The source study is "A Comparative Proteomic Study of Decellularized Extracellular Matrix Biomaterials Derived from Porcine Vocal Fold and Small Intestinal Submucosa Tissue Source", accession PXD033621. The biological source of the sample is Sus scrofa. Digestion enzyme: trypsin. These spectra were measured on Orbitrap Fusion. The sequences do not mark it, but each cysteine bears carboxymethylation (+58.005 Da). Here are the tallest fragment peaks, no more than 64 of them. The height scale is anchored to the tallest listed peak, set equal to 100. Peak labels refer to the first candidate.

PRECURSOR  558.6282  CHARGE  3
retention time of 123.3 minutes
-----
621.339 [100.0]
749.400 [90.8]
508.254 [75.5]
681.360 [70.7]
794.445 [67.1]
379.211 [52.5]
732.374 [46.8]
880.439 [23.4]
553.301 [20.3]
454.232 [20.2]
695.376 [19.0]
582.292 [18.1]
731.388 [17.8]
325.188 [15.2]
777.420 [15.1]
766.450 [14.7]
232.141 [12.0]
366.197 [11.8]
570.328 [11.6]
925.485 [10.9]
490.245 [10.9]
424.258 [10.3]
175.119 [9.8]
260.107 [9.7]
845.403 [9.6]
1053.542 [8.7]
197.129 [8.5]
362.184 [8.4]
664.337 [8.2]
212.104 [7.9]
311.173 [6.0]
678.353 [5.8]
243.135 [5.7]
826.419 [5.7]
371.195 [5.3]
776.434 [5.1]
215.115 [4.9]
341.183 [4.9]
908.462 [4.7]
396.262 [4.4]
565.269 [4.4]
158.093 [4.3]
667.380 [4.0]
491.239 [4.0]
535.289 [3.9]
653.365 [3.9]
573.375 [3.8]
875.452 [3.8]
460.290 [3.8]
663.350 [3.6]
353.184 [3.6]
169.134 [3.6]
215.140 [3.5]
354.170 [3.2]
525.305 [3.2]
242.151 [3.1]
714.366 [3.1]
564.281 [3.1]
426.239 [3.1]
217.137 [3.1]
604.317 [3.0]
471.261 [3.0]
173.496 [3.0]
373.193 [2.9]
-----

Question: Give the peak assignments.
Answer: 158.09 -> y1-NH3, 169.13 -> a2, 175.12 -> y1, 197.13 -> b2, 212.10 -> internal PN, 215.12 -> y2-NH3, 215.14 -> internal LE-CO, 232.14 -> y2, 242.15 -> internal QL, 243.14 -> internal LE, 260.11 -> internal MQ, 311.17 -> b3, 325.19 -> internal PNL, 353.18 -> internal LEQ-H2O, 362.18 -> y3-NH3, 366.20 -> y6-H2O 2+, 371.20 -> internal LEQ, 373.19 -> internal QLM, 379.21 -> y3, 396.26 -> a4, 424.26 -> b4, 454.23 -> internal PNLE, 490.25 -> y4-H2O, 508.25 -> y4, 525.31 -> a5, 535.29 -> b5-H2O, 553.30 -> b5, 582.29 -> internal PNLEQ, 604.32 -> y5-NH3, 621.34 -> y5, 653.37 -> a6, 663.35 -> b6-H2O, 664.34 -> b6-NH3, 681.36 -> b6, 695.38 -> internal PNLEQL, 731.39 -> y6-H2O, 732.37 -> y6-NH3, 749.40 -> y6, 766.45 -> a7, 776.43 -> b7-H2O, 777.42 -> b7-NH3, 794.45 -> b7, 880.44 -> y7, 908.46 -> b8-NH3, 925.49 -> b8, 1053.54 -> b9

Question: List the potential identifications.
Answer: VPNLEQLMQLEFGR
How sure: secure

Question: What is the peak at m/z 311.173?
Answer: The annotation at m/z 311.173 is b3, which stands for the first 3 residues (VPN), charge 1+.